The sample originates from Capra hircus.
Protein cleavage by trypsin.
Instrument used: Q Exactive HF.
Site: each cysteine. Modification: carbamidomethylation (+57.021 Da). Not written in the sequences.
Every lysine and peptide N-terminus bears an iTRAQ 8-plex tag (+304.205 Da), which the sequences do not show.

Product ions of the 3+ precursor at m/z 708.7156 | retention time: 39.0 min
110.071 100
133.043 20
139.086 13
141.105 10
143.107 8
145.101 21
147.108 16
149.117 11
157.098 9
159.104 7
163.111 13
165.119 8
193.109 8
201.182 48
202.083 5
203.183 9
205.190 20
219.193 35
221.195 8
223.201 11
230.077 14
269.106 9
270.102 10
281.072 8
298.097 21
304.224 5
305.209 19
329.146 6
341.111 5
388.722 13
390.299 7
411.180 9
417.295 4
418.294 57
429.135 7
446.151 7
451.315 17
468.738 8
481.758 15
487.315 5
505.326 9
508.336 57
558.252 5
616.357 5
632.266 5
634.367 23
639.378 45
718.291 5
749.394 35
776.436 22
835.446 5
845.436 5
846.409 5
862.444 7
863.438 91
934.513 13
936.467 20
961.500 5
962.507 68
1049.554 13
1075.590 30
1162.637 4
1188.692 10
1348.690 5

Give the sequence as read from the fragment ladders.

Precursor m/z 708.7156, charge 3+, neutral mass 2123.125 Da.

y ladder from the C-terminus, baseline water + proton = 19.018:
y1 451.315: +432.297 = K(+304.21)
y2 508.336: +57.021 = G
y3 639.378: +131.042 = M
y4 776.436: +137.058 = H
y5 936.467: +160.031 = C(+57.02)
y6 1049.554: +113.087 = L/I
y7 1162.637: +113.083 = L/I
The whole peptide (MH+) lies 961.50 above the last y ion, matching a gap (residues unknown)

In the b series, reading runs from the N-terminus and begins at a proton (1.007):
b1 418.294: +417.287 = L/I with the terminal +304.21
b2 505.326: +87.032 = S
b3 634.367: +129.041 = E
b4 749.394: +115.027 = possibly D
b5 863.438: +114.044 = N
b6 962.507: +99.069 = V
b7 1075.590: +113.083 = L/I
b9 1348.690: +273.100 = maybe C(+57.02) + L/I, or S + W; order not shown

What the steps support is LSE(115.027 Da)NVLLCHMGK; they leave the rest open. I and L are not distinguished.

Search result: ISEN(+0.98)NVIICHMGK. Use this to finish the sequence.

115.027 Da is N(+0.98), whose residues add up to 115.027.
Total: 2123.133 Da calculated, 2123.125 Da from the precursor.

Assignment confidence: 0.98
Peak assignments:
110.071,H immonium
133.043,C(cam) immonium
202.083,internal N(+0.98)N-CO
230.077,internal N(+0.98)N
269.106,internal HM
270.102,internal CH-CO
298.097,internal CH
305.209,tag ion
329.146,internal N(+0.98)NV
388.722,y4 2+
390.299,a1
411.180,internal ICH
418.294,b1
429.135,internal CHM
446.151,internal SEN(+0.98)N
451.315,y1
468.738,y5 2+
487.315,b2-H2O
505.326,b2
508.336,y2
616.357,b3-H2O
634.367,b3
639.378,y3
749.394,b4
776.436,y4
835.446,a5
845.436,b5-H2O
846.409,b5-NH3
863.438,b5
934.513,a6
936.467,y5
962.507,b6
1049.554,y6
1075.590,b7
1162.637,y7
1348.690,b9